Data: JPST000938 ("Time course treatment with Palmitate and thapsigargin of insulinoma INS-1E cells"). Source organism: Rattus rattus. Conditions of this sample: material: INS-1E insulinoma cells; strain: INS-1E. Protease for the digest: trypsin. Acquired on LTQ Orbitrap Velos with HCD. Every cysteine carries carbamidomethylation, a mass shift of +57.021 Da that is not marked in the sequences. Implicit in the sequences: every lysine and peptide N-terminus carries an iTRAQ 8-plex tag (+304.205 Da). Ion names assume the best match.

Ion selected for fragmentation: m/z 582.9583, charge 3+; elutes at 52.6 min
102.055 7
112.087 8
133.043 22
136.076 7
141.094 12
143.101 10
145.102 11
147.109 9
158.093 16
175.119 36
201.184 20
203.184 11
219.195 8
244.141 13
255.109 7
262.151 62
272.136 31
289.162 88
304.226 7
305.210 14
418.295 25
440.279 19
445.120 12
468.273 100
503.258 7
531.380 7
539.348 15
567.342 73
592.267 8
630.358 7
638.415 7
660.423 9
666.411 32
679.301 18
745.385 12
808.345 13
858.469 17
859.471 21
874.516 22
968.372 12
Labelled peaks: 175.119 -> y1; 262.151 -> y2; 592.267 -> y5; 679.301 -> y6; 808.345 -> y7; 968.372 -> y8; 468.273 -> b1; 567.342 -> b2; 666.411 -> b3; 158.093 -> y1-NH3; 244.141 -> y2-H2O; 440.279 -> a1; 539.348 -> a2; 638.415 -> a3; 102.055 -> imm. E; 112.087 -> imm. R-NH3; 133.043 -> imm. C(cam); 136.076 -> imm. Y; 305.210 -> tag ion
Putative peptide: YVVLCESSQDSR (prob. 99%)
Modified residues: only the fixed ones
Formula: C66[13C]7H119N20[15N]O26S
Monoisotopic mass: 1745.8561 Da
Share of listed intensity explained: 58%
Cleavages seen: 9 of 11
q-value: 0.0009
Protein: TBC1 domain family, member 15 (Tbc1d15, F7EZ89)
Protein positions: 180-191
Residues the ladder does not order: S8-D10